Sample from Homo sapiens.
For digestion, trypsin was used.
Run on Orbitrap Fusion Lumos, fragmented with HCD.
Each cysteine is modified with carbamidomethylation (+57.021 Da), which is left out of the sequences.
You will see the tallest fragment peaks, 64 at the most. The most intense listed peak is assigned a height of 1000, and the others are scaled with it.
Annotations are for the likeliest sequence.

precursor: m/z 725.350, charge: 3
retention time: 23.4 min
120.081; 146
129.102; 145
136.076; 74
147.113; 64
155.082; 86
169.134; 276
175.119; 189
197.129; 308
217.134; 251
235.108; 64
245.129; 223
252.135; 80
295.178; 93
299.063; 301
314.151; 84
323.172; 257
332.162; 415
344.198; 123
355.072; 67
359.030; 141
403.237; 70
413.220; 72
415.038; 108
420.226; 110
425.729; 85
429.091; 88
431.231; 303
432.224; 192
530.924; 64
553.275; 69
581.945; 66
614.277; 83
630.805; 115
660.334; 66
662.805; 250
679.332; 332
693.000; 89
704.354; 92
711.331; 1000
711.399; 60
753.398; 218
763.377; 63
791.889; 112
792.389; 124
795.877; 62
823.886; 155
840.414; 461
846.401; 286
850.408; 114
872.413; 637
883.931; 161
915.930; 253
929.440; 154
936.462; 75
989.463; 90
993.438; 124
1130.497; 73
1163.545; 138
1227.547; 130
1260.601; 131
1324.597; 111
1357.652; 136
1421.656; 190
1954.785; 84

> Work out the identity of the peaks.
y1+ +R = 175.119 | y3+ +QE = 432.224 | y5+ +LD = 660.334 | y7+ +GE = 846.401 | y8+ +M[+15.9949] = 993.438 | y9+ +H = 1130.497 | y10+ +P = 1227.547 | y10++ = 614.277 | y11+ +P = 1324.597 | y11++ = 662.805 | y12+ +P = 1421.656 | y12++ = 711.331 | y15++ +GPA = 823.886 | y16++ +P = 872.413 | y17++ +S = 915.930 | y18++ +F = 989.463 | b2+ +VP = 197.129 | b3+ +F = 344.198 | b4+ +S = 431.231 | b8+ = 753.398 | y8-CH4SO+ = 929.440 | y10-CH4SO+ = 1163.545 | y11-CH4SO+ = 1260.601 | y11-CH4SO++ = 630.805 | y12-CH4SO+ = 1357.652 | y12-CH4SO++ = 679.332 | y15-CH4SO++ = 791.889 | y16-CH4SO++ = 840.414 | y17-CH4SO++ = 883.931 | b4-H2O+ = 413.220 | a2+ = 169.134 | a4+ = 403.237 | int. PG = 155.082 | int. PF-CO = 217.134 | int. FS = 235.108 | int. PF = 245.129 | int. PGP = 252.135 | int. PFS-H2O = 314.151 | int. PGPA = 323.172 | int. PFS = 332.162 | int. PGPAP = 420.226 | immonium F = 120.081 | y15-CH4SO++ isotope = 792.389

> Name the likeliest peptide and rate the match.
{"VPFSPGPAPPPHM[+15.9949]GELDQER": "99%"}

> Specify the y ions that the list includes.
y1, y3, y5, y7, y8, y9, y10, y11, y12, y15, y16, y17 and y18.

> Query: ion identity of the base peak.
m/z 711.331 is due to y12++, that is, the last 12 residues (PPPHMGELDQER), charge 2+.